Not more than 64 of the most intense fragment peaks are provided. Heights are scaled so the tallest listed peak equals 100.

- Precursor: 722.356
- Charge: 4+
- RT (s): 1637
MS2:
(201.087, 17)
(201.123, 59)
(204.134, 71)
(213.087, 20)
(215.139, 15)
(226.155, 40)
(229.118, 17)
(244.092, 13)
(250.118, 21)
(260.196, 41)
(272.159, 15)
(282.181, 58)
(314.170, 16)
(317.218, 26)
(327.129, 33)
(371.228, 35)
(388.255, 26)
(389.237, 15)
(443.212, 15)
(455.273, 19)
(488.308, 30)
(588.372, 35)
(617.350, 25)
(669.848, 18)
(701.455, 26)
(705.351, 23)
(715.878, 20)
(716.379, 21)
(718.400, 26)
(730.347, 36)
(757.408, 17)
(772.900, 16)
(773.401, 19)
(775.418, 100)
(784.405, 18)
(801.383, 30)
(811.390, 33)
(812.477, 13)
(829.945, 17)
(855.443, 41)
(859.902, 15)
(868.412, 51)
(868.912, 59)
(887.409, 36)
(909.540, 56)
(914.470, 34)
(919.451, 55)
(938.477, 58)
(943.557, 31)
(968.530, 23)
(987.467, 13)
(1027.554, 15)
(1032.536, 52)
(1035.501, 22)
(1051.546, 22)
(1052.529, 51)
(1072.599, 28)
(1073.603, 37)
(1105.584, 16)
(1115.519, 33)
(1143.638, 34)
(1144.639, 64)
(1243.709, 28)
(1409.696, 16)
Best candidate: LAEEFKGYIKDDPDNVNYGTEVELK
Assignment confidence: confident
Elemental formula: C129H196N30O45; Monoisotopic mass: 2885.3971 Da; Cleavages seen: 13 of 24; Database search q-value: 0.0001; Protein: Basic membrane protein family protein (COPRO5265_0859, B5Y8V0); Residues: 62-86; Protein's organism: Coprothermobacter proteolyticus; Neutral mass: 2885.395 Da; Order taken from the database: L1-E3, F5-I9, K10-D12, P13-D14, N17-Y18, L24-K25
Ion assignments:
260.20	y2
389.24	y3
488.31	y4
617.35	y5
718.40	y6
775.42	y7
1052.53	y9
314.17	b3
443.21	b4
1051.55	b9
1409.70	b12
705.35	b12^2
811.39	b14^2
868.41	b15^2
371.23	y3-H2O
757.41	y7-H2O
1035.50	y9-NH3
859.90	b15-NH3^2
327.13	int(PDN)
868.91	b15^2 13C
Further peaks fit a co-eluting peptide: GNVFILAPNDGTAR/2 at m/z 722.88, with y7 730.35, y8 801.38, y9 914.47, y10 1027.55

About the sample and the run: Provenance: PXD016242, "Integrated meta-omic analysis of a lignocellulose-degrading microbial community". A cellulose-degrading, methane-producing microbial consortium (SEM1b) enriched from a biogas reactor was grown on spruce cellulose and sampled over its life cycle at eight time points in triplicate flasks. Metaproteomics, with metatranscriptomics and metabolomics, was used to estimate absolute protein and RNA levels and protein-to-RNA ratios per population over time. Sample details: organism: SEM1b microbial consortium (Ruminiclostridium thermocellum, Coprothermobacter proteolyticus, Methanothermobacter thermautotrophicus and others); material: cells from culture; medium: spruce cellulose medium; time: 13 h. Proteolytic enzyme: trypsin. How were the spectra acquired? On Q Exactive, using HCD.